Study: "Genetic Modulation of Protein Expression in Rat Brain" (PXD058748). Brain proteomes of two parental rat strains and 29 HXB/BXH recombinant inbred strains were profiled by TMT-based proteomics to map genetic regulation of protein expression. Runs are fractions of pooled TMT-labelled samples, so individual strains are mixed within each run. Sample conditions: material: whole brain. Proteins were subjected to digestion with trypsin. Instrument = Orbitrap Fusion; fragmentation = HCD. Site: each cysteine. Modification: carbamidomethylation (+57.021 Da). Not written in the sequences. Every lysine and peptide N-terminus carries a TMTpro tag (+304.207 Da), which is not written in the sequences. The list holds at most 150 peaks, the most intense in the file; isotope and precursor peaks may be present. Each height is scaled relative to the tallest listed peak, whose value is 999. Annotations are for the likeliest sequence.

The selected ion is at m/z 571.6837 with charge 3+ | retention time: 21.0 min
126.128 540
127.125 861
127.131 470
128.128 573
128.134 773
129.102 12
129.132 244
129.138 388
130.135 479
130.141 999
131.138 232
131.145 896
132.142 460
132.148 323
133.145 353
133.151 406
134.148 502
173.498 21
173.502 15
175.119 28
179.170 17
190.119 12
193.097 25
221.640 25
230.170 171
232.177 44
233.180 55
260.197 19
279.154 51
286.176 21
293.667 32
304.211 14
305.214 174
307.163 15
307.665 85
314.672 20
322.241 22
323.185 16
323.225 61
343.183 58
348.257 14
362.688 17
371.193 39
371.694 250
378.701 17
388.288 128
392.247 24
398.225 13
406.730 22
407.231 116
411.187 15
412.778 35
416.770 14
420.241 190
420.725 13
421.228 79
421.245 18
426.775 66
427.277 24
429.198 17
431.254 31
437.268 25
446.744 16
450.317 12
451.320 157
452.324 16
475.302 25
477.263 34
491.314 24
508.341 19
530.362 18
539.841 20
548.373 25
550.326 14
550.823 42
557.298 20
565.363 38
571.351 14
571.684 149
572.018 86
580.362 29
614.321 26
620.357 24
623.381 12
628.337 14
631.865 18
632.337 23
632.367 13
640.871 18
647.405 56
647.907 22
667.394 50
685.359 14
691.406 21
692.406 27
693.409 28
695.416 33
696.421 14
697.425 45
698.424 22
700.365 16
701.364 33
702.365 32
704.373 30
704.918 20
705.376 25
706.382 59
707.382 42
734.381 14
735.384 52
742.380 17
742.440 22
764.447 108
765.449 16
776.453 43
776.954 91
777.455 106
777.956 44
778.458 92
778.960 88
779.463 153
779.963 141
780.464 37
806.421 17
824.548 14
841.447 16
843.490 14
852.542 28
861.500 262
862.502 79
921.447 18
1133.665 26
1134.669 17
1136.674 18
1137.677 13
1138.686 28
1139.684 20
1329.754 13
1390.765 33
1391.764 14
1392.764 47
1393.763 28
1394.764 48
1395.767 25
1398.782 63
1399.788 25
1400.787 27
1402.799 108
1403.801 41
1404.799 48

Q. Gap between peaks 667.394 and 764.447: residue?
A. The difference is 97.053, which corresponds to proline (P), residue mass 97.053.

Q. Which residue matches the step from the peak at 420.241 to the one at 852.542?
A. For a gap of 432.301, the match is lysine (K) with a TMTpro tag, with residue mass 432.302.

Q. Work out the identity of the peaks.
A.
451.320,y1
580.362,y2
667.394,y3
764.447,y4
861.500,y5
431.254,y5(2+)
647.405,y6(2+)
420.241,b1
852.542,b2
426.775,b2(2+)
475.302,b3(2+)
631.865,b6(2+)
843.490,y5-18
392.247,a1
824.548,a2
571.684,p(3+)
411.187,internal-PPSE
305.214,intact tag
126.128,tag reporter
127.125,tag reporter
127.131,tag reporter
128.128,tag reporter
128.134,tag reporter
129.132,tag reporter
129.138,tag reporter
130.135,tag reporter
130.141,tag reporter
131.138,tag reporter
131.145,tag reporter
132.142,tag reporter
132.148,tag reporter
133.145,tag reporter
133.151,tag reporter
134.148,tag reporter
421.245,b1 iso1
427.277,b2(2+) iso1
452.324,y1 iso1
572.018,p(3+) iso1
632.367,b6(2+) iso1
647.907,y6(2+) iso1
765.449,y4 iso1
862.502,y5 iso1

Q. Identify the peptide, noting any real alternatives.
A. DKPPSEK
Probability: 0.99

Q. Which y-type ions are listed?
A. y1, y2, y3, y4, y5 and y6.